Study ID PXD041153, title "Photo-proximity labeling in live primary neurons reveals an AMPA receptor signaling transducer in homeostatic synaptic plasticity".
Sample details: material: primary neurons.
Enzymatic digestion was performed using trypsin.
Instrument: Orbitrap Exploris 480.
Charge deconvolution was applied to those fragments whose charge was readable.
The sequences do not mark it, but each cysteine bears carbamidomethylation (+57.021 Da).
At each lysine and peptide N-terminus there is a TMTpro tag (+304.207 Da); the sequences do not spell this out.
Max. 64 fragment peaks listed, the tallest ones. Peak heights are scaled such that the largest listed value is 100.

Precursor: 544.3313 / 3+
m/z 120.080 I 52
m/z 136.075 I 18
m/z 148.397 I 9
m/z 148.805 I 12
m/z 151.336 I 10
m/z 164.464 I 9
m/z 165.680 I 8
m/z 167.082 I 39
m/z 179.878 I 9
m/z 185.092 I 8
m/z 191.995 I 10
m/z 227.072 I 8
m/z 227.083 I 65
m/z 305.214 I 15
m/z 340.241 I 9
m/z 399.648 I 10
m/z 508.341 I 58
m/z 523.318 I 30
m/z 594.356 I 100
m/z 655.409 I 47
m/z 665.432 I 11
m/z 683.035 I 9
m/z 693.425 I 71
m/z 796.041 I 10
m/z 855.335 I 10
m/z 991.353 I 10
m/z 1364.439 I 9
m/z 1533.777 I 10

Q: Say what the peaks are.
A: 508.341 [y2], 655.409 [y3], 523.318 [b2], 594.356 [b3], 693.425 [b4], 665.432 [a4], 167.082 [internal-PS-H2O], 185.092 [internal-PS], 120.080 [Imm-F], 305.214 [tag ion]

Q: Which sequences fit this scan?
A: FAAVPSVFGK
Match confidence: firm

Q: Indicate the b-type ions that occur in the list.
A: b2, b3 and b4.

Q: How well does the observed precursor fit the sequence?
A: Calculated m/z 544.3319 implies an error of -1.2 ppm.

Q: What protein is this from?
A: Teneurin transmembrane protein 1 (Tenm1, A0ABK0LR19), residues 2551 to 2560.

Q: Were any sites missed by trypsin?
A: None were missed.